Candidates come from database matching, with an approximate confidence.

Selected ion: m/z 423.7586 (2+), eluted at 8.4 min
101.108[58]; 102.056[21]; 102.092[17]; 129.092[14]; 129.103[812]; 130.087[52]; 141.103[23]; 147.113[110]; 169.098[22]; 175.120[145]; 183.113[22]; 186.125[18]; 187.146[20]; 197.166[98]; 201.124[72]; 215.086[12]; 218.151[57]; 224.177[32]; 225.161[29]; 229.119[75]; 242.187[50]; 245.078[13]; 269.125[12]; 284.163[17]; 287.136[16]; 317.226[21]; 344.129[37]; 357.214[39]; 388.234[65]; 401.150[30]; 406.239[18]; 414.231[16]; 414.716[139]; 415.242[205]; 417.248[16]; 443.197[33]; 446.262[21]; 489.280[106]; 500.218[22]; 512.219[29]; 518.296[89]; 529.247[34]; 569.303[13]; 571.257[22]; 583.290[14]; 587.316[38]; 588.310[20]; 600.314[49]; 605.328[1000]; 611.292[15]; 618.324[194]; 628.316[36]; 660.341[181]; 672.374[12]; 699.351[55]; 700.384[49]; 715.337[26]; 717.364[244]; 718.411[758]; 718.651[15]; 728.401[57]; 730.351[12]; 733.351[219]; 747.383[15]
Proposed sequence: KLSTIER - secure
Modifications: none | Formula: C36H67N11O12 | Calculated monoisotopic mass: 845.4971 Da | Precursor error: +6.6 ppm | Bond coverage: 5 of 6 | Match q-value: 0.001 | Source protein: CBS domain Related protein (MMP0420, Q6M051) | Residues: 5-11 | Order taken from the database: I5-E6
Assigned peaks: y1+ at 175.120 | y3+ at 417.248 | y4+ at 518.296 | y5+ at 605.328 | y6+ at 718.411 | b2+ at 242.187 | y2-NH3+ at 287.136 | y5-H2O+ at 587.316 | b2-H2O+ at 224.177 | b2-NH3+ at 225.161 | a1+ at 101.108 | p-NH3++ at 415.242 | internal LS-H2O at 183.113 | internal LS at 201.124 | imm. E at 102.056

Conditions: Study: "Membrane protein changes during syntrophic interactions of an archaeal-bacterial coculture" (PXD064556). Species listed for the study: Nitratidesulfovibrio vulgaris str. Hildenborough and Methanococcus maripaludis S2. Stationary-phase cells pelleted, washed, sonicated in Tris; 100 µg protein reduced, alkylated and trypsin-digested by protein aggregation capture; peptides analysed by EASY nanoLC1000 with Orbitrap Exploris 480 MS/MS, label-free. Conditions of this sample: material: whole cells; medium: CCMA medium, anaerobic, 37 °C; time: stationary phase. Digestion was done with trypsin. Peptides were fragmented with HCD and the spectra were recorded on Orbitrap Exploris 480.